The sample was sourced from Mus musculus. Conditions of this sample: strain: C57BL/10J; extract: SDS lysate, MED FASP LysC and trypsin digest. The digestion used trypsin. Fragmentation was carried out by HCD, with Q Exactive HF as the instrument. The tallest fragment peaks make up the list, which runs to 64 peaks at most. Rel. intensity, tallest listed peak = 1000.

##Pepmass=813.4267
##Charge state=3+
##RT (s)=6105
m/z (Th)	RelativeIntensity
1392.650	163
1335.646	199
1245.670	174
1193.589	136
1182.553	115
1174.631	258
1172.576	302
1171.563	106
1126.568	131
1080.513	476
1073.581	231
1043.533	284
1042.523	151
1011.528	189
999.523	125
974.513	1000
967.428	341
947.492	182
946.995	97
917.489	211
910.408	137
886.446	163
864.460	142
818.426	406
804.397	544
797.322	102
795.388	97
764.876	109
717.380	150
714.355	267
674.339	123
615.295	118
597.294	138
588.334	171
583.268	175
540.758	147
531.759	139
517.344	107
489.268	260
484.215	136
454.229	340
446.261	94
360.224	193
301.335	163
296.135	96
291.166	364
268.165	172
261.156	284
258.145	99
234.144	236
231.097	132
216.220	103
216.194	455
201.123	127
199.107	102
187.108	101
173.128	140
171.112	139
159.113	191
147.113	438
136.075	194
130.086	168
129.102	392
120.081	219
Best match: GTHMGPSEIGLLATVGVTEVEVNK 99%
PTMs: none; Elemental formula: C105H176N28O36S; Matched intensity: 51%; Backbone bonds with an ion: 17 of 23; Organism: Mus musculus; Order not shown by the fragments: G1-H3, M4-E8
Ion assignments:
y(9): 974.513
b(11): 1080.513
y(1): 147.113
y(7): 818.426
y(1)-H2O: 129.102
b(10): 967.428
y(2): 261.156
y(4): 489.268
y(11): 1174.631
y(10): 1073.581
y(8): 917.489
y(3): 360.224
y(12): 1245.670
y(5): 588.334
y(1)-NH3: 130.086
y(6): 717.380
b(11) 2+: 540.758
internal TV-CO: 173.128
internal IG: 171.112
b(11)-H2O 2+: 531.759
b(9): 910.408
b(10) 2+: 484.215
b(12): 1193.589
internal TE: 231.097
internal TV: 201.123
b(14)-H2O 2+: 674.339
b(8): 797.322
internal TVG: 258.145
b(3): 296.135